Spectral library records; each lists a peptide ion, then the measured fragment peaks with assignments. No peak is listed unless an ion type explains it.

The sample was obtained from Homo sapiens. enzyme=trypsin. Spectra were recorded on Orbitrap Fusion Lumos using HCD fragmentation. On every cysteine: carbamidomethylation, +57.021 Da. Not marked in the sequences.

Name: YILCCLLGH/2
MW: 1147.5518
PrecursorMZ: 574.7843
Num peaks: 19
110.071 7 immonium H
136.076 64 immonium Y
156.077 14 y1
199.180 12 internal IL-28
213.098 20 y2
227.175 5 internal IL
249.160 100 a2
274.122 8 internal LC
277.155 32 b2
326.183 14 y3
380.168 5 y6(2+)
434.153 15 internal LCC
436.710 7 y7(2+)
439.267 6 y4
547.239 11 internal ILCC
599.299 17 y5
759.328 30 y6
872.412 65 y7
985.495 6 y8
Probability correct: 99%